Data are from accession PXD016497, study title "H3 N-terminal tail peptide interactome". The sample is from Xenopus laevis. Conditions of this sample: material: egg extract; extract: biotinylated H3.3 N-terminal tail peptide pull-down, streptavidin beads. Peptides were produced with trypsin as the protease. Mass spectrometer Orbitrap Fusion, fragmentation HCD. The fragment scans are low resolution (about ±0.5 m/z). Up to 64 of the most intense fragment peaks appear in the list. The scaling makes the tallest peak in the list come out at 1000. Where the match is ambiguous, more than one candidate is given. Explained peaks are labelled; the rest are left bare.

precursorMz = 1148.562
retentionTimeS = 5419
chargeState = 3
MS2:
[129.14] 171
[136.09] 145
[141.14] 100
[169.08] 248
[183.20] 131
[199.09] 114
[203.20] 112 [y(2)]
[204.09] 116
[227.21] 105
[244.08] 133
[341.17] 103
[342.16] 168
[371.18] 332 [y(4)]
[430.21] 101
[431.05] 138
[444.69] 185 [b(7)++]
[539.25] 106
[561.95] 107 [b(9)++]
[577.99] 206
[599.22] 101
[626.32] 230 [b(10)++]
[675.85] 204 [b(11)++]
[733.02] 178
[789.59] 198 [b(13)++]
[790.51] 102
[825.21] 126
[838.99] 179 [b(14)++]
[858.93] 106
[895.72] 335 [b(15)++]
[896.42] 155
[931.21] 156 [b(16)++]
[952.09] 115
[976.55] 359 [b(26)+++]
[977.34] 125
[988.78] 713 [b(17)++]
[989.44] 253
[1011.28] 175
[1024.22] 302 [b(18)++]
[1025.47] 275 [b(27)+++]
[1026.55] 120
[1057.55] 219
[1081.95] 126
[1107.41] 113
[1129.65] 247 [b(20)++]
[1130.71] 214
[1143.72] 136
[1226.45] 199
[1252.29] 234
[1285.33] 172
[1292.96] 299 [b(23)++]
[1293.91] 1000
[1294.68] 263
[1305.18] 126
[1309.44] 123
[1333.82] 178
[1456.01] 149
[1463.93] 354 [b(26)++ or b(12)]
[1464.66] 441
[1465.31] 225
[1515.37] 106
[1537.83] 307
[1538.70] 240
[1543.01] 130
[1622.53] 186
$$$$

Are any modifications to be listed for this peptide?
No.

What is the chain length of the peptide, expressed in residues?
The peptide is 31 residues long.

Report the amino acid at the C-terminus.
A, alanine.

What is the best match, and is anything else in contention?
VRREEAFPHEVINVLADAPNPDDPEDFPALA
ID confidence: 0.99

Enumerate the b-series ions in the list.
b7, b9, b10, b11, b13, b14, b15, b16, b17, b18, b20, b23, b26 and b27.

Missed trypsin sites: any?
2 missed: after R2 and R3.